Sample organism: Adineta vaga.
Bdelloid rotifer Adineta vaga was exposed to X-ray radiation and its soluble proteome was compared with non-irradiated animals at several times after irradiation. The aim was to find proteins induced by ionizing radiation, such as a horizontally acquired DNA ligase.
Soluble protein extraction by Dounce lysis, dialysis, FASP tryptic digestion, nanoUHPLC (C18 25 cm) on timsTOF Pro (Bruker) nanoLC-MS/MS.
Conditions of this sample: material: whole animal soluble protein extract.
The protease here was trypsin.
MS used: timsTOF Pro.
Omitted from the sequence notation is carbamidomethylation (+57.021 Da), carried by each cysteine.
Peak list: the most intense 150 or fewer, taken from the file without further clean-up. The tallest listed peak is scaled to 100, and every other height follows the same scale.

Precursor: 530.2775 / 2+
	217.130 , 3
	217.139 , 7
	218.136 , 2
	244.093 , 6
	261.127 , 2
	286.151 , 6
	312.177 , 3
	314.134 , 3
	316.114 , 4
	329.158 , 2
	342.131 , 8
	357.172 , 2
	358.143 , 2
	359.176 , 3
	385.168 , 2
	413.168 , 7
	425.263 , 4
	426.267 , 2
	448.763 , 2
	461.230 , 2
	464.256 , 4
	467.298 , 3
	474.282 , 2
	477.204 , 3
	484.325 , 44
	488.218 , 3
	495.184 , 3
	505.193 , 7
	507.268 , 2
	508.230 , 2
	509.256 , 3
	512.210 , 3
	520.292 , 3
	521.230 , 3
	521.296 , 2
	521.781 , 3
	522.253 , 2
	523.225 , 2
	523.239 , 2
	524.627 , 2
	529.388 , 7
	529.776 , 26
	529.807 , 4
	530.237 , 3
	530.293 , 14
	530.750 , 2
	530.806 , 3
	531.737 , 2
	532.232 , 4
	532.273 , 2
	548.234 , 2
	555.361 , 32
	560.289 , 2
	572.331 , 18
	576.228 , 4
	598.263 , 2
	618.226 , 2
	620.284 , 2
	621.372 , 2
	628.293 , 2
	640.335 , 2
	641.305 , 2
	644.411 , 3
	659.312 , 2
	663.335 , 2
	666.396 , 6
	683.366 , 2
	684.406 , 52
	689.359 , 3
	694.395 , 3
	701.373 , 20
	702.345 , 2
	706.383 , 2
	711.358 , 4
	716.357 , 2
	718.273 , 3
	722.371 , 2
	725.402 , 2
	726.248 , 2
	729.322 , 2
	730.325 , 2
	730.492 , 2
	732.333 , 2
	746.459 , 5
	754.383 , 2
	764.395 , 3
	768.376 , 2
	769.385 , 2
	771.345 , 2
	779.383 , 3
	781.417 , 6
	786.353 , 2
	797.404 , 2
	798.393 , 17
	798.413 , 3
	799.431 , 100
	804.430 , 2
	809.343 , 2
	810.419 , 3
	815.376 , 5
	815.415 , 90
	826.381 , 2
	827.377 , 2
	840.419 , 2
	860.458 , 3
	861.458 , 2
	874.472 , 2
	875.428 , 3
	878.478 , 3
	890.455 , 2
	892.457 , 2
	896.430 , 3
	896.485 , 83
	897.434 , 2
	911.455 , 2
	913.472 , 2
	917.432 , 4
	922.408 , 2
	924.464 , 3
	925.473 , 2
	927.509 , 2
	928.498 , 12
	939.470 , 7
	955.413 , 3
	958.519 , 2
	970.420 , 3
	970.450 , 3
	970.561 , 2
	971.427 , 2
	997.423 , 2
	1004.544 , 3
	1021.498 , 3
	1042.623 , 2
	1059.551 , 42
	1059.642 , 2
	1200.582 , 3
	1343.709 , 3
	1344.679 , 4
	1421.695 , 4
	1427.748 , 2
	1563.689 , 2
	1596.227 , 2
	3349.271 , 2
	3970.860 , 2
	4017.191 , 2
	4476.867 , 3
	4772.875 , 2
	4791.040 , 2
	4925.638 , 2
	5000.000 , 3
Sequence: MINEFLHR
P(correct): 99%
Modifications: none; Formula: C47H74N14O12S; Calculated monoisotopic mass: 1058.5331 Da; Share of listed intensity explained: 20%; Backbone bonds with an ion: 6 of 7; Measured neutral mass: 1058.540 Da; Order not shown by the fragments: H7-R8
Fragment matches: 312.18 (y2), 425.26 (y3), 572.33 (y4), 701.37 (y5), 815.42 (y6), 928.50 (y7), 359.18 (b3), 488.22 (b4), 683.37 (y5-H2O), 797.40 (y6-H2O), 798.39 (y6-NH3), 217.14 (a2), 426.27 (y3 isotope)